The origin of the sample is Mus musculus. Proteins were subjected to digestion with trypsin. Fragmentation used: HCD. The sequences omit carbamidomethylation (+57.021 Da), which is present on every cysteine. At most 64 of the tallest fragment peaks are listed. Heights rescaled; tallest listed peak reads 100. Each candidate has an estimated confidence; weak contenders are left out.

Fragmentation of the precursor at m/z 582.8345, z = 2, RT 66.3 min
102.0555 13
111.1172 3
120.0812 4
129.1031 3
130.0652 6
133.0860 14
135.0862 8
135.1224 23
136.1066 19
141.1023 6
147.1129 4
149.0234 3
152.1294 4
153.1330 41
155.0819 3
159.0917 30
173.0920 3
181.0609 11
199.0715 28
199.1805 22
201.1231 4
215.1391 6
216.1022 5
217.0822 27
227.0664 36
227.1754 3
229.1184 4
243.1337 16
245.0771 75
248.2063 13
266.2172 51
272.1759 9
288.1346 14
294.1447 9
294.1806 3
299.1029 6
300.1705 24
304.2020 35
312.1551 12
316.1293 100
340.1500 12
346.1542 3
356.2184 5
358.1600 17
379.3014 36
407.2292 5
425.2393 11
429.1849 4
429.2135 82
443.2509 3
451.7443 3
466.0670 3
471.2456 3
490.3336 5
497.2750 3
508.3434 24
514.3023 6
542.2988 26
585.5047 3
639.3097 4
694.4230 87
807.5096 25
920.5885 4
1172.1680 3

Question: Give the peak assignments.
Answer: 153.1330: y1, 266.2172: y2, 379.3014: y3, 508.3434: y4, 694.4230: y5, 807.5096: y6, 920.5885: y7, 245.0771: b2, 358.1600: b3, 471.2456: b4, 135.1224: y1-H2O, 136.1066: y1-NH3, 248.2063: y2-H2O, 490.3336: y4-H2O, 227.0664: b2-H2O, 340.1500: b3-H2O, 639.3097: b5-H2O, 102.0555: a1, 217.0822: a2, 443.2509: a4, 199.1805: internal LI-CO, 201.1231: internal DL-CO, 215.1391: internal EI-CO, 227.1754: internal LI, 229.1184: internal DL, 243.1337: internal EI, 272.1759: internal IW-CO, 288.1346: internal WE-CO, 300.1705: internal IW, 316.1293: internal WE, 356.2184: internal EIL, 429.2135: internal IWE, 542.2988: internal LIWE, 159.0917: imm(W)

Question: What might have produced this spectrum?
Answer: {"EDLIWEILK(+6)": "almost certain, 99%"}

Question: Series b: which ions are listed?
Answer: b2, b3 and b4.

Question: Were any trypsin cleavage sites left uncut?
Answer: Count: 0.

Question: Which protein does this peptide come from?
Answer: Serotransferrin (Tf, Q921I1), residues 279 to 287.